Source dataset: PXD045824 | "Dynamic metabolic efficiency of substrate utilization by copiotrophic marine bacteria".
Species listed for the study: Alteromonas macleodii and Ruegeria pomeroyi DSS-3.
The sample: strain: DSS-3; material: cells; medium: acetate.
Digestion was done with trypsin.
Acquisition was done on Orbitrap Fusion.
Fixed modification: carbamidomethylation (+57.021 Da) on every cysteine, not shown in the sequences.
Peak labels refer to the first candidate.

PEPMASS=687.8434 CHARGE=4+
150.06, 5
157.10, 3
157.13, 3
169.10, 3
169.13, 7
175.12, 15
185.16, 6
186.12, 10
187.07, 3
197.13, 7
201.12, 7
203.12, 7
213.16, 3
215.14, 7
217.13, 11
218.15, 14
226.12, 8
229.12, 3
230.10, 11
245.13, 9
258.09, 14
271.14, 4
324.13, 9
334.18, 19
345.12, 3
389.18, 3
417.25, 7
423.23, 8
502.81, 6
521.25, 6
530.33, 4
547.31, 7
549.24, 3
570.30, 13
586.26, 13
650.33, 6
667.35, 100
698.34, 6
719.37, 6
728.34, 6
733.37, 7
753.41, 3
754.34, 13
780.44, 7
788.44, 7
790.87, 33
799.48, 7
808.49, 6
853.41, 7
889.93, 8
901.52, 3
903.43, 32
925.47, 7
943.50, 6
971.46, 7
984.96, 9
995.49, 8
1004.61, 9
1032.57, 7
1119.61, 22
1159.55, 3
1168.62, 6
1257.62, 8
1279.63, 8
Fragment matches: y1 (175.12); y3 (423.23); y4 (570.30); y5 (667.35); y5(2+) (334.18); y6 (780.44); y7 (943.50); y9 (1168.62); b6 (586.26); b9 (853.41); b11 (995.49); b13 (1257.62); b16(2+) (790.87); b18(2+) (903.43); b19(2+) (984.96); y5-NH3 (650.33); internal PA (169.10); internal AD (187.07); internal PF-CO (217.13); internal PQ (226.12); internal PF (245.13); internal HAD (324.13); internal PQY (389.18)
Candidate: AADGRDPAVAAYVHADPQYLPFFTR, probability 0.99
Modified residues: none | Calculated mass: 2747.3456 Da | Explained intensity: 55% | Protein: Nucleotide-binding protein SPO0713 (SPO0713, Q5LVI8) | Position in protein: 192-216 | Organism: Ruegeria pomeroyi